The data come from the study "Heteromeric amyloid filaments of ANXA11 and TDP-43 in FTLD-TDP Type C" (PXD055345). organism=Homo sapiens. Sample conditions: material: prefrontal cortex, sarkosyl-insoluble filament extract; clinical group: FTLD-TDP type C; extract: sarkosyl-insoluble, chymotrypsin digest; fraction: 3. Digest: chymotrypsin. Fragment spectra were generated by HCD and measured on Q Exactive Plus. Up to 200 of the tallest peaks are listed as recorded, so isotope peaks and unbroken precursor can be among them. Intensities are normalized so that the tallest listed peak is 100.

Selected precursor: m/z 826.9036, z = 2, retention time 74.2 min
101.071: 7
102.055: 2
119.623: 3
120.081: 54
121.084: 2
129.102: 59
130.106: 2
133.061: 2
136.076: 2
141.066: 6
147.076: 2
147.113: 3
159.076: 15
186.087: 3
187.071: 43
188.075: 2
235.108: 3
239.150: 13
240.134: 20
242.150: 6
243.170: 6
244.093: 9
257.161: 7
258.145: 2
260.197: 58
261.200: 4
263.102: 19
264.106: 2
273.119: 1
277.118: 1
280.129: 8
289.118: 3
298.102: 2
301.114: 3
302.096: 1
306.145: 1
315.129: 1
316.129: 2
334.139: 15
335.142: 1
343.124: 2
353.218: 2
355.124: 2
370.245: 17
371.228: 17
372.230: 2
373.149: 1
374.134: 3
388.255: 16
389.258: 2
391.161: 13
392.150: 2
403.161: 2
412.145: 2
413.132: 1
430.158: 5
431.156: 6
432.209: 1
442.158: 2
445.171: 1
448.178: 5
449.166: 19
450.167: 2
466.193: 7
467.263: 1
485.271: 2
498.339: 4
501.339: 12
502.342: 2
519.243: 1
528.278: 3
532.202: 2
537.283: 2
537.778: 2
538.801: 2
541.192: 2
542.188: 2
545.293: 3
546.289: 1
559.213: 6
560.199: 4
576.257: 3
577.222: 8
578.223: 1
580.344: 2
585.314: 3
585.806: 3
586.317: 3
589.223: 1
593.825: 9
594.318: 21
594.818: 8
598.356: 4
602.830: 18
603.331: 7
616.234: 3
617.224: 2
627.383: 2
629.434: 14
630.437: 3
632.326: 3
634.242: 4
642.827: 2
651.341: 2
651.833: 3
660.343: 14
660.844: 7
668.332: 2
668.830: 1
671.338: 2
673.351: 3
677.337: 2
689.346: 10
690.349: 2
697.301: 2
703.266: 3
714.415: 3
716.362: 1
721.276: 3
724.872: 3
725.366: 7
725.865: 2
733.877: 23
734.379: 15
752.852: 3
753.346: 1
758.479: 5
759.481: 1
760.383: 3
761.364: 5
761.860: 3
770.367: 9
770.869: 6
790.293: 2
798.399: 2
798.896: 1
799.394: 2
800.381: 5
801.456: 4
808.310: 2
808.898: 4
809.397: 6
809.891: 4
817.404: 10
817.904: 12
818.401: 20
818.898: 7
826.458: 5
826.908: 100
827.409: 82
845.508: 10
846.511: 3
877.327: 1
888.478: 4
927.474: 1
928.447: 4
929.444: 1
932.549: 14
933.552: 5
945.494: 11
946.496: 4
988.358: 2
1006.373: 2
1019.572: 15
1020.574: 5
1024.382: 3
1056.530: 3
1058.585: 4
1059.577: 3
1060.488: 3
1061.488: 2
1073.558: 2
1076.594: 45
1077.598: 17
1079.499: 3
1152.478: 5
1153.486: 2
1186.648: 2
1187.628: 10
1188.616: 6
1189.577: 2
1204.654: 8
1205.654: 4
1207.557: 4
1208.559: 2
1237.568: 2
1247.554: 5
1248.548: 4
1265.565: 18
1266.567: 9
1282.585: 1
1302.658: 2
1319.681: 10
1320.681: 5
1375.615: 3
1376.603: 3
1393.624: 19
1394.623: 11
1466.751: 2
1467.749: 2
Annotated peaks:
m/z 260.197: y2 +KL
m/z 388.255: y3 +Q
m/z 501.339: y4 +I
m/z 629.434: y5 +K
m/z 758.479: y6 +E
m/z 845.508: y7 +S
m/z 932.549: y8 +S
m/z 1019.572: y9 +S
m/z 1076.594: y10 +G
m/z 538.801: y10^2
m/z 1204.654: y11 +Q
m/z 602.830: y11^2
m/z 1319.681: y12 +D
m/z 660.343: y12^2
m/z 1466.751: y13 +F
m/z 733.877: y13^2
m/z 798.399: y14^2 +E
m/z 187.071: b2 +GE
m/z 334.139: b3 +F
m/z 449.166: b4 +D
m/z 577.222: b5 +Q
m/z 634.242: b6 +G
m/z 721.276: b7 +S
m/z 808.310: b8 +S
m/z 1024.382: b10 +SE
m/z 1152.478: b11 +K
m/z 1265.565: b12 +I
m/z 1393.624: b13 +Q
m/z 761.364: b14^2 +K
m/z 243.170: y2-NH3
m/z 370.245: y3-H2O
m/z 371.228: y3-NH3
m/z 1058.585: y10-H2O
m/z 1186.648: y11-H2O
m/z 1187.628: y11-NH3
m/z 593.825: y11-H2O^2
m/z 594.318: y11-NH3^2
m/z 1302.658: y12-NH3
m/z 651.341: y12-H2O^2
m/z 651.833: y12-NH3^2
m/z 724.872: y13-H2O^2
m/z 725.366: y13-NH3^2
m/z 316.129: b3-H2O
m/z 431.156: b4-H2O
m/z 559.213: b5-H2O
m/z 560.199: b5-NH3
m/z 616.234: b6-H2O
m/z 617.224: b6-NH3
m/z 703.266: b7-H2O
m/z 790.293: b8-H2O
m/z 877.327: b9-H2O
m/z 1006.373: b10-H2O
m/z 1247.554: b12-H2O
m/z 1375.615: b13-H2O
m/z 1376.603: b13-NH3
m/z 752.852: b14-NH3^2
m/z 159.076: a2
m/z 306.145: a3
m/z 1237.568: a12
m/z 817.904: parent-H2O^2
m/z 818.401: parent-NH3^2
m/z 826.908: parent^2
m/z 186.087: int QG
m/z 235.108: int FD-CO
m/z 240.134: int EK-H2O
m/z 242.150: int IQ
m/z 244.093: int DQ
m/z 257.161: int QK
m/z 258.145: int EK
m/z 263.102: int FD
m/z 273.119: int QGS
m/z 277.118: int EF
m/z 301.114: int DQG
m/z 391.161: int FDQ
m/z 432.209: int SSEK
m/z 498.339: int KIQK
m/z 101.071: Q immonium
m/z 102.055: E immonium
m/z 120.081: F immonium
m/z 121.084: F immonium M+1
m/z 188.075: b2 M+1
m/z 261.200: y2 M+1
m/z 264.106: int FD M+1
m/z 335.142: b3 M+1
m/z 372.230: y3-NH3 M+1
m/z 389.258: y3 M+1
m/z 450.167: b4 M+1
m/z 502.342: y4 M+1
m/z 578.223: b5 M+1
m/z 594.818: y11-NH3^2 M+1
m/z 603.331: y11^2 M+1
m/z 630.437: y5 M+1
m/z 660.844: y12^2 M+1
m/z 725.865: y13-NH3^2 M+1
m/z 734.379: y13^2 M+1
m/z 759.481: y6 M+1
m/z 761.860: b14^2 M+1
m/z 798.896: y14^2 M+1
m/z 799.394: y14^2 M+2
m/z 818.898: parent-NH3^2 M+1
m/z 827.409: parent^2 M+1
m/z 846.511: y7 M+1
m/z 933.552: y8 M+1
m/z 1020.574: y9 M+1
m/z 1077.598: y10 M+1
m/z 1153.486: b11 M+1
m/z 1205.654: y11 M+1
m/z 1248.548: b12-H2O M+1
m/z 1266.567: b12 M+1
m/z 1320.681: y12 M+1
m/z 1394.623: b13 M+1
m/z 1467.749: y13 M+1
Call: GEFDQGSSSEKIQKL, 0.90
Modified residues: none
Elemental formula: C70H113N19O27
Theoretical neutral mass: 1651.8053 Da
Precursor error: -7.7 ppm
Backbone bonds with an ion: 14 of 14
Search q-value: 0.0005
Protein match: Chymotrypsinogen A (P00766)
Position in protein: 69-83
Taxon: Bos taurus
Measured neutral mass: 1651.793 Da